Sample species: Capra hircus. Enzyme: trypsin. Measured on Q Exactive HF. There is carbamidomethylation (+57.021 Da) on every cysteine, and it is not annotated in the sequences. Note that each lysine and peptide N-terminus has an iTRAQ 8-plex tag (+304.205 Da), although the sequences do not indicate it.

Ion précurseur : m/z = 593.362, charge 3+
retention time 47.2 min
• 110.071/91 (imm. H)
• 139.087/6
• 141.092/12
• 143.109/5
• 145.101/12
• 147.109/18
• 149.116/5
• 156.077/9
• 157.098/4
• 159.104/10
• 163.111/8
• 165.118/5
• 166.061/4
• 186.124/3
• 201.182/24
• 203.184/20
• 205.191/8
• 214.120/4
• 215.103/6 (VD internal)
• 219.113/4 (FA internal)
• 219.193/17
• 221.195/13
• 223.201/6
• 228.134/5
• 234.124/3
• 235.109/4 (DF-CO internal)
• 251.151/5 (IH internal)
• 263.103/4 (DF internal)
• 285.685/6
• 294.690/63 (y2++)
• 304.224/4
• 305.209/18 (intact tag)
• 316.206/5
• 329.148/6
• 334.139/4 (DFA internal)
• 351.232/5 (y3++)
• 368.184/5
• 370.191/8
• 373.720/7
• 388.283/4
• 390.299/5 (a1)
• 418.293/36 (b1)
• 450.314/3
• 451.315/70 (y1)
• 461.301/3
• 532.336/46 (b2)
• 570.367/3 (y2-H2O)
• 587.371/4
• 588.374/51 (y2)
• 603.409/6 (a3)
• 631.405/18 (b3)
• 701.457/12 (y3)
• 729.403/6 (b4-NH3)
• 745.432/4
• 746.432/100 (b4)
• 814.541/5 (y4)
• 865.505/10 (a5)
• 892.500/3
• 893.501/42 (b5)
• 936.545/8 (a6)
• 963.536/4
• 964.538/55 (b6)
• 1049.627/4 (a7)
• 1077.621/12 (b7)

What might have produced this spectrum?
LNVDFALIHK
Confidence: 0.99

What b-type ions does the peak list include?
b1, b2, b3, b4, b5, b6 and b7.

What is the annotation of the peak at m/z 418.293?
The annotation at m/z 418.293 is b1, which stands for the first residue (L), charge 1+.